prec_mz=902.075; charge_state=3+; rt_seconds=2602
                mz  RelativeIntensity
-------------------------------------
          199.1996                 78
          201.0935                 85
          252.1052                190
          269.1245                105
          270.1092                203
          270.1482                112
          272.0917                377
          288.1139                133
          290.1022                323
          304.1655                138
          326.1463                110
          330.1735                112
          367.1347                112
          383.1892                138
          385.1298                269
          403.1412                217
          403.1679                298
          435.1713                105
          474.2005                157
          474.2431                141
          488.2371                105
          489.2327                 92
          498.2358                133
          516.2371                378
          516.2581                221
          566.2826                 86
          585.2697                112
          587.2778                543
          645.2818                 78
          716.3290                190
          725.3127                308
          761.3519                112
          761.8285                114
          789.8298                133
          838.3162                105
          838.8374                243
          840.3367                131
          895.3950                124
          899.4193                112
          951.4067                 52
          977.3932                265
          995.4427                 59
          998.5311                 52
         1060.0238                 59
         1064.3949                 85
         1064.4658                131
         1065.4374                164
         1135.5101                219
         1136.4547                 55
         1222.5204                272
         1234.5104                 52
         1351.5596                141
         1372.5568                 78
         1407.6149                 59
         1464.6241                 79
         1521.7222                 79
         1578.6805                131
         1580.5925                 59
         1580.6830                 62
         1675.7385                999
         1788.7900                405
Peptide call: [+42.0106]-ASSDLAESLLPGGGGGASASHDEYEER, secure
Mods: acetylation on the N-terminus
Elemental formula: C111H170N32O47
Matched intensity: 65%
Bond coverage: 20 of 26
Residues the ladder does not order: A1-S2, G15-A17, E23-E25, E26-R27
Labelled peaks: 1675.7385 [y17]; 587.2778 [b6]; 1788.7900 [y18]; 516.2371 [b5]; 272.0917 [int SSD-H2O]; 290.1022 [int SSD]; 725.3127 [y5]; 1222.5204 [y10]; 385.1298 [b4-H2O]; 977.3932 [y7]; 1135.5101 [y9]; 403.1412 [b4]; 270.1092 [b3-H2O]; 716.3290 [b7]; 304.1655 [y2]; 288.1139 [b3]; 498.2358 [b5-H2O]; 789.8298 [y16(2+)]; 840.3367 [y6]; 1578.6805 [y16]; 761.3519 [y15(2+)]; 330.1735 [int ESL]; 326.1463 [int PGGGG]; 269.1245 [int PGGG]; 488.2371 [a5]; 201.0935 [b2]; 1064.3949 [y8]; 1464.6241 [y14]; 1407.6149 [y13]; 951.4067 [y19(2+)]

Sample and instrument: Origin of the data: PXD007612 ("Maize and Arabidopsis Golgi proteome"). Species listed for the study: Arabidopsis thaliana and Zea mays. Protease used: trypsin. MS instrument: TripleTOF 5600.